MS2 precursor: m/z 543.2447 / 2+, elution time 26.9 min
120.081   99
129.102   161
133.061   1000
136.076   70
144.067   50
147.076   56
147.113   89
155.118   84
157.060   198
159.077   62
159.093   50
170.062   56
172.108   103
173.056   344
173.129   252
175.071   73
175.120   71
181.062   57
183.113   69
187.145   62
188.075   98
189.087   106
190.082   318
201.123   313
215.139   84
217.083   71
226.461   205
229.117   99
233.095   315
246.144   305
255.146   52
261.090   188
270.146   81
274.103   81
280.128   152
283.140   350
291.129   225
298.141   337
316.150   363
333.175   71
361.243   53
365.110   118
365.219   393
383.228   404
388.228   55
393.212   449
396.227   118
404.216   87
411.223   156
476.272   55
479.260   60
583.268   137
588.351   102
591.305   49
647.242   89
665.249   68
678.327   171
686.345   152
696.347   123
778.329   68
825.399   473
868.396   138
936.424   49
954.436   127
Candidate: MEFSDDTLK [0.99]
PTMs: none | Formula: C46H72N10O18S | Backbone bonds with an ion: 7 of 8
Ions assigned:
120.081   99 = imm F
129.102   161 = y1-H2O
133.061   1000 = unassigned
136.076   70 = unassigned
144.067   50 = unassigned
147.076   56 = unassigned
147.113   89 = y1
155.118   84 = unassigned
157.060   198 = unassigned
159.077   62 = unassigned
159.093   50 = unassigned
170.062   56 = unassigned
172.108   103 = unassigned
173.056   344 = unassigned
173.129   252 = unassigned
175.071   73 = unassigned
175.120   71 = unassigned
181.062   57 = unassigned
183.113   69 = unassigned
187.145   62 = unassigned
188.075   98 = unassigned
189.087   106 = unassigned
190.082   318 = unassigned
201.123   313 = unassigned
215.139   84 = unassigned
217.083   71 = unassigned
226.461   205 = unassigned
229.117   99 = unassigned
233.095   315 = a2
246.144   305 = unassigned
255.146   52 = unassigned
261.090   188 = b2
270.146   81 = unassigned
274.103   81 = unassigned
280.128   152 = unassigned
283.140   350 = unassigned
291.129   225 = unassigned
298.141   337 = unassigned
316.150   363 = unassigned
333.175   71 = unassigned
361.243   53 = y3
365.110   118 = unassigned
365.219   393 = unassigned
383.228   404 = unassigned
388.228   55 = unassigned
393.212   449 = unassigned
396.227   118 = unassigned
404.216   87 = unassigned
411.223   156 = unassigned
476.272   55 = y4
479.260   60 = unassigned
583.268   137 = unassigned
588.351   102 = unassigned
591.305   49 = y5
647.242   89 = unassigned
665.249   68 = unassigned
678.327   171 = y6
686.345   152 = unassigned
696.347   123 = unassigned
778.329   68 = unassigned
825.399   473 = y7
868.396   138 = unassigned
936.424   49 = y8-H2O
954.436   127 = y8

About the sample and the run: Sample details: organism: Mycobacterium smegmatis; material: cell lysate immunoprecipitate; treatment: anti-FLAG pull-down; time: 12 h growth. The enzyme used for digestion was trypsin. Run on orbitrap, fragmented with HCD.